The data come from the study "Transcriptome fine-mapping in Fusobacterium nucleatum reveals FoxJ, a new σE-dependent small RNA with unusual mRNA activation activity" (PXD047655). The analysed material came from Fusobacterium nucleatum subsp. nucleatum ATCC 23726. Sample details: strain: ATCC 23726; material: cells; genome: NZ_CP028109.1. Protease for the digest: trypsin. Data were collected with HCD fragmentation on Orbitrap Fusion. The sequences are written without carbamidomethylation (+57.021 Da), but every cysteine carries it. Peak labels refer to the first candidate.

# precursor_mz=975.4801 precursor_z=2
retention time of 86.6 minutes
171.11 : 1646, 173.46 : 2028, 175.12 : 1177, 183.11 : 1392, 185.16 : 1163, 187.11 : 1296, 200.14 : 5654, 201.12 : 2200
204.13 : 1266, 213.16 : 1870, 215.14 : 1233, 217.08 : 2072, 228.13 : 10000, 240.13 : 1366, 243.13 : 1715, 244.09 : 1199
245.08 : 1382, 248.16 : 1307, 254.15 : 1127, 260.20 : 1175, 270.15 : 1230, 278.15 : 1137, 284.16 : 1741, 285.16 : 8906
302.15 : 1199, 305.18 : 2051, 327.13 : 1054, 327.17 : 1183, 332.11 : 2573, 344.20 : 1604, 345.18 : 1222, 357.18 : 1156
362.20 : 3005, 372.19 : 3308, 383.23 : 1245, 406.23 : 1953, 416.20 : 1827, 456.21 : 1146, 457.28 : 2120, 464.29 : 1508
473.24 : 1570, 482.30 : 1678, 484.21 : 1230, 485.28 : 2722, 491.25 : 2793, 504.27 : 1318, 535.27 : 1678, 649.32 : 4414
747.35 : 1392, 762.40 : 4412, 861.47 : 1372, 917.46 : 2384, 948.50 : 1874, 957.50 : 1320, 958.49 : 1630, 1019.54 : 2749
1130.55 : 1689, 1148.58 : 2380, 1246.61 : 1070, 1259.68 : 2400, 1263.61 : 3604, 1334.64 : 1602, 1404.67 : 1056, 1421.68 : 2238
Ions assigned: 171.11 IG internal; 183.11 LS-H2O internal; 185.16 VI-CO internal; 187.11 y2-NH3; 200.14 a2; 201.12 LS internal; 204.13 y2; 213.16 VI internal; 217.08 N[Deamidated]E-CO internal; 228.13 b2; 244.09 NE internal; 245.08 N[Deamidated]E internal; 285.16 b3; 302.15 IGM internal; 305.18 y3; 357.18 INE internal; 406.23 y4; 416.20 b4; 535.27 y5; 649.32 y6; 762.40 y7; 861.47 y8; 948.50 y9; 1019.54 y10; 1148.58 y11; 1263.61 y12; 1334.64 y13; 1421.68 y14
Ranking:
#1 NIGMLSAN[Deamidated]EASVINETTGK | almost certain
PTMs: deamidation on N8; Molecular formula: C80H136N22O32S; Mass error: +2.3 ppm; Share of listed intensity explained: 56%; Cleavages seen: 16 of 18; Protein match: Autotransporter beta-domain protein (HMPREF0397_1159, D5RD74); Measured neutral mass: 1948.946 Da; Residues the ladder does not order: N1-I2, G18-K19